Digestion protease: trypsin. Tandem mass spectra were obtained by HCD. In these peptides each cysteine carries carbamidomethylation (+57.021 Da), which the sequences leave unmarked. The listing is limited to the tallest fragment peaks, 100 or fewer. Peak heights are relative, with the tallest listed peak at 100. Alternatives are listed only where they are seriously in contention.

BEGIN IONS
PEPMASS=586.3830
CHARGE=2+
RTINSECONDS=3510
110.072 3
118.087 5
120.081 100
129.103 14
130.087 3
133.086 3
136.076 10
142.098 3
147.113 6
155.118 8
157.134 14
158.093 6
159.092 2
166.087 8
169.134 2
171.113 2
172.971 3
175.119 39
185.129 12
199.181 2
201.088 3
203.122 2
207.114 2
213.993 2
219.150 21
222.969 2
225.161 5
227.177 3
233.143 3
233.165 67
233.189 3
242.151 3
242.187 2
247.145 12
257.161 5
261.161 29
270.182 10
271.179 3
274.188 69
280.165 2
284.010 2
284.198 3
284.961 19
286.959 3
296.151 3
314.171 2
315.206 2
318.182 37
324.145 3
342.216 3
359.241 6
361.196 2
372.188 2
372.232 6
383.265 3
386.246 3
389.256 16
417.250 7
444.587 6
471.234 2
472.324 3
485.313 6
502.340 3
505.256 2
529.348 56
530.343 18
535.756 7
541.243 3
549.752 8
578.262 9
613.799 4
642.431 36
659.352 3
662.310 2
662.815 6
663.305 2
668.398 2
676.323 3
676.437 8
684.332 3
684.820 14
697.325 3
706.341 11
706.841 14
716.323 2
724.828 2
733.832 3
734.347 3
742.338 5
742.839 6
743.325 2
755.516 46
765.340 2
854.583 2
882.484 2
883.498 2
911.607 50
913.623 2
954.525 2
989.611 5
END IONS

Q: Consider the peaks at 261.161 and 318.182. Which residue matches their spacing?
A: Subtraction gives 57.021, which matches the residue mass of glycine (G) (57.021).

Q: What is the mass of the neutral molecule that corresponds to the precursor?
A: The m/z less the proton mass (1.00728), all multiplied by 2, is 1170.751 Da.

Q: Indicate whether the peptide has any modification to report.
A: The answer is no.

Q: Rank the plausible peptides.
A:
1) FLGVLLGIAIR: confident, 99%

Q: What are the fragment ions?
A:
- y1+, 175.119
- y3+, 359.241
- y4+, 472.324
- y5+, 529.348
- y6+, 642.431
- y7+, 755.516
- y8+, 854.583
- y9+, 911.607
- b2+, 261.161
- b3+, 318.182
- b4+, 417.250
- y1-NH3+, 158.093
- y2-NH3+, 271.179
- y3-NH3+, 342.216
- a2+, 233.165
- a4+, 389.256
- int(IA-CO), 157.134
- int(LG), 171.113
- int(IA), 185.129
- int(LL-CO), 199.181
- int(LL), 227.177
- int(GIA), 242.151
- int(LGV), 270.182
- int(LLG), 284.198
- int(LGVL), 383.265
- imm F, 120.081

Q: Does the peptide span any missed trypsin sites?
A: No missed sites.

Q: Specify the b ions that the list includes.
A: b2, b3 and b4.

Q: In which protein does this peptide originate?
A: E3 ubiquitin-protein ligase HERC2 (HERC2, O95714), residues 4535 to 4545.

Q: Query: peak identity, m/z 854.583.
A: m/z 854.583 is identified as y8+, representing the last 8 residues (VLLGIAIR), charge 1+.